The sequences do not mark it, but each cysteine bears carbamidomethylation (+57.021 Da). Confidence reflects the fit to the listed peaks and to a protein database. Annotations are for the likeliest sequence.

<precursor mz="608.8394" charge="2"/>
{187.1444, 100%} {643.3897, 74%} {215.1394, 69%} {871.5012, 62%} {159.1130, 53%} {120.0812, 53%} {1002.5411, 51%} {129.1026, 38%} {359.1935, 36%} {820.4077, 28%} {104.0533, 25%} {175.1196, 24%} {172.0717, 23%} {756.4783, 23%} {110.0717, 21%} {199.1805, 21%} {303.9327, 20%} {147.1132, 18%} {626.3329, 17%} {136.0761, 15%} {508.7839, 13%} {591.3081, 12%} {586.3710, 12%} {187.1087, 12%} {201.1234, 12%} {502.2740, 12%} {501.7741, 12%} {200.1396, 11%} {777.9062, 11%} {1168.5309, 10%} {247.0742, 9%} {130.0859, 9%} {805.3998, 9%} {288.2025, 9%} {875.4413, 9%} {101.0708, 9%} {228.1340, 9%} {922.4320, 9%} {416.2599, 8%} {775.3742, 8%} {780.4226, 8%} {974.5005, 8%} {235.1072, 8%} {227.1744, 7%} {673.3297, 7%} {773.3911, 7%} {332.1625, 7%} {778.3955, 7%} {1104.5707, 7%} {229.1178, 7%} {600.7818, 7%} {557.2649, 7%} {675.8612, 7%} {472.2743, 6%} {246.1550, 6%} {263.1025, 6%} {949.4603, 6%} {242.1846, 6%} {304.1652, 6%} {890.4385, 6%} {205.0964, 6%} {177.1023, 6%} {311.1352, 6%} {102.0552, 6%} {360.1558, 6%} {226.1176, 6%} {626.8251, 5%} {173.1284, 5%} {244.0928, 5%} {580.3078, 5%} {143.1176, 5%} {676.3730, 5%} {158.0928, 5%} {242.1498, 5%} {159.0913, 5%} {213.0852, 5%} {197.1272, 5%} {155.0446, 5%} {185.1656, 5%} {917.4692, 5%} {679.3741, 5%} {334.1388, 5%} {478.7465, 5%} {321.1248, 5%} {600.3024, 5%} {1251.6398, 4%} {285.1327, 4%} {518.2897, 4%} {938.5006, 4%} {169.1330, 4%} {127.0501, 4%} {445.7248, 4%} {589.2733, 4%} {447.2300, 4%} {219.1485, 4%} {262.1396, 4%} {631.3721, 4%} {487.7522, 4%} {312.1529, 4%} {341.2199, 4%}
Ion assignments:
y1: 175.12
y2: 246.16
y4: 416.26
y6: 586.37
y7: 643.39
y8: 756.48
y9: 871.50
y10: 1002.54
y10^2: 501.77
b2: 215.14
y1-NH3: 158.09
b2-H2O: 197.13
b5-NH3: 557.26
a2: 187.14
int LGG: 228.13
int GLA: 242.15
int LGGL: 341.22
Imm-M: 104.05
y10^2 13C: 502.27
Ranked matches:
1. TLMN[Deamidated]LGGLAVAR	very high
Calculated mass: 1215.6645 Da | Mass error: -0.2 ppm | Matched intensity: 39% | Cleavages seen: 8 of 11 | Protein: Transgelin-2 (Tagln2, Q9WVA4) | Residues: 128-139 | Species: Mus musculus | Order not shown by the fragments: T1-L2, G7-L8, A9-V10

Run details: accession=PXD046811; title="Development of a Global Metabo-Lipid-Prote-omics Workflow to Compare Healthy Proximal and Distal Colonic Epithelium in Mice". Species of origin: Mus musculus. Sample conditions: genotype: wild type; health: healthy. Cleavage enzyme: trypsin. Which instrument and fragmentation? Q Exactive HF-X and HCD.